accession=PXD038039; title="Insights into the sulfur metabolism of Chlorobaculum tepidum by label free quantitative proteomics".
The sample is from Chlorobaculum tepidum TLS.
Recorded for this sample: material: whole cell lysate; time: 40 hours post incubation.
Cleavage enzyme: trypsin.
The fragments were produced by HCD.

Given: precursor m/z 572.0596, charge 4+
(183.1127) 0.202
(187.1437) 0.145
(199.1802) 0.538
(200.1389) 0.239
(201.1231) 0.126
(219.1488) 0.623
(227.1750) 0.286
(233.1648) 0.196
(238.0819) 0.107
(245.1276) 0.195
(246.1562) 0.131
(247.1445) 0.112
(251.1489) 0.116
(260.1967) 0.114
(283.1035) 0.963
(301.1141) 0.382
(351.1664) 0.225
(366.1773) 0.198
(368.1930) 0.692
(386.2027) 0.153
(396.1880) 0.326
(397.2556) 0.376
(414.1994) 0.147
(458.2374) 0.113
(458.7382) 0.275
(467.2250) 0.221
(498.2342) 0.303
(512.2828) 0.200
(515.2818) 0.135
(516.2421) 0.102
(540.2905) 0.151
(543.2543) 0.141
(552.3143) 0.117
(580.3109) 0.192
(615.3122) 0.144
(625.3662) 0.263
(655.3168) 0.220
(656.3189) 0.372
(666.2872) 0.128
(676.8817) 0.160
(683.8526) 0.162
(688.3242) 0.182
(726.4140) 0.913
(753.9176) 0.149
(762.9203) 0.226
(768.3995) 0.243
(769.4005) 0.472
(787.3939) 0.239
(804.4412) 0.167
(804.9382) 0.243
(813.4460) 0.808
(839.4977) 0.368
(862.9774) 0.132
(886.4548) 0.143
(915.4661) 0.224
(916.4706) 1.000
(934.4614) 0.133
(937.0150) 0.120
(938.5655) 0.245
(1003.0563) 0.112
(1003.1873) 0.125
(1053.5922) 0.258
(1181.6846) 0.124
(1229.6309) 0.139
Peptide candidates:
  EGNIFVTATGNKDVITLDHIK - near certain
Matched intensity: 50%; Backbone bonds with an ion: 15 of 20; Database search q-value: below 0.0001; Organism: Chlorobaculum tepidum; Measured neutral mass: 2284.209 Da; Order not shown by the fragments: E1-N3, A8-T9, G10-N11, I20-K21
Annotated peaks: 183.1127 = internal-VT-H2O; 201.1231 = internal-VT; 219.1488 = internal-FV-CO; 247.1445 = internal-FV; 251.1489 = internal-HI; 260.1967 = y2; 283.1035 = b3-H2O; 301.1141 = b3; 366.1773 = internal-LDH; 386.2027 = a4; 396.1880 = b4-H2O; 397.2556 = y3; 414.1994 = b4; 467.2250 = internal-TLDH; 512.2828 = y4; 543.2543 = b5-H2O; 625.3662 = y5; 676.8817 = y12^2; 726.4140 = y6; 753.9176 = y14-H2O^2; 762.9203 = y14^2; 804.4412 = y15-H2O^2; 804.9382 = y15-NH3^2; 813.4460 = y15^2; 839.4977 = y7; 862.9774 = y16^2; 938.5655 = y8; 1053.5922 = y9; 1181.6846 = y10